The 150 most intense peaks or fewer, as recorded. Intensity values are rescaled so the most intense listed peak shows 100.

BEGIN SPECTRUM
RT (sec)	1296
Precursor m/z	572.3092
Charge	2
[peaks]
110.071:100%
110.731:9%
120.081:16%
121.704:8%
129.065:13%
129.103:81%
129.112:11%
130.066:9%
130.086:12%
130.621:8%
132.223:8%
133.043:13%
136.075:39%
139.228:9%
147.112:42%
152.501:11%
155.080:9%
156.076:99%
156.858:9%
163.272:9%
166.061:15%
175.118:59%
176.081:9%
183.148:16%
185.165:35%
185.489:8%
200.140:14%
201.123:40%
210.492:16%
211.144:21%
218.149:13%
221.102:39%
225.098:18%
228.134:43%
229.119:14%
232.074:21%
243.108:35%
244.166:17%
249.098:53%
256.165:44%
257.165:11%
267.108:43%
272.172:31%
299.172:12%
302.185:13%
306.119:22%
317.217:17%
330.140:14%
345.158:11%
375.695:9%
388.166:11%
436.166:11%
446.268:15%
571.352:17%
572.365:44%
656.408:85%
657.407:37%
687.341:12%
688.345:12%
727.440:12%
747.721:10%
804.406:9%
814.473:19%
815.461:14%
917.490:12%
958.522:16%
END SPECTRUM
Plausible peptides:
1) ANGSSAPIGITR (0.99)
Modifications: none | Elemental formula: C47H82N16O17 | Monoisotopic mass: 1142.6044 Da | Bonds covered: 7 of 11 | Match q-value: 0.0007
Fragment assignments: immonium R = 129.11; y1+ = 175.12; b3-H2O+ = 225.10; b3+ = 243.11; b4+ = 330.14; y4+ = 446.27; y6+ = 656.41; y6+ iso1 = 657.41; y7+ = 727.44; y8+ = 814.47; y10+ = 958.52

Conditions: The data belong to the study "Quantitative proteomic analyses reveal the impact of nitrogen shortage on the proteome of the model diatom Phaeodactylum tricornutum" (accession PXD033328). The sample was taken from Phaeodactylum tricornutum. Sample details: strain: Pt1 CCMP2561; material: cells; time: 7 days. The proteins underwent trypsin digestion. Instrument: Q Exactive HF, HCD.